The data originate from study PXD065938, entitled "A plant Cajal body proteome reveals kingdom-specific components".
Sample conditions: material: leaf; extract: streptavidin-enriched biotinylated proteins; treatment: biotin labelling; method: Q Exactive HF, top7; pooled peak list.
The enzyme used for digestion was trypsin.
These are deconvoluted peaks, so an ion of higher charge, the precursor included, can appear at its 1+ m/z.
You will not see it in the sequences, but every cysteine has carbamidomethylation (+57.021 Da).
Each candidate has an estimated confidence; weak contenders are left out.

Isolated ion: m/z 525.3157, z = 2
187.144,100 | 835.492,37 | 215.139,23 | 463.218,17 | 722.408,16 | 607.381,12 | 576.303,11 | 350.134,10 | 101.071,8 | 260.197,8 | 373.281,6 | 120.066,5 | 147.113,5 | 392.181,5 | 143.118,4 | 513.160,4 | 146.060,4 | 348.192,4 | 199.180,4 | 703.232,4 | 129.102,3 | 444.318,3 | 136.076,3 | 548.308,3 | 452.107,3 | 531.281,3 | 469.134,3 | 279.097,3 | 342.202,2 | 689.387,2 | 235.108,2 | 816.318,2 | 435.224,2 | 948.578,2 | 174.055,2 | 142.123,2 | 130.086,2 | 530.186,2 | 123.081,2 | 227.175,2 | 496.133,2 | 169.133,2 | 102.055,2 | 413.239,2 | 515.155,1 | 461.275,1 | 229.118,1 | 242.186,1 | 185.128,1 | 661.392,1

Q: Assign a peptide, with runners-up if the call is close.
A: TLLDYALLK
How sure: 0.99

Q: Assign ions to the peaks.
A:
129.102  y1-H2O+
130.086  y1-NH3+
136.076  immonium Y
147.113  y1+
185.128  int. AL
187.144  a2+
199.180  int. LL-CO
215.139  b2+
227.175  int. LL
229.118  int. LD
235.108  int. YA
242.186  y2-H2O+
260.197  y2+
279.097  int. DY
342.202  int. LLD
348.192  int. YAL
350.134  int. DYA
373.281  y3+
392.181  int. LDY
444.318  y4+
461.275  int. YALL
463.218  int. LDYA
607.381  y5+
722.408  y6+
835.492  y7+
948.578  y8+

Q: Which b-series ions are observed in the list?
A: b2.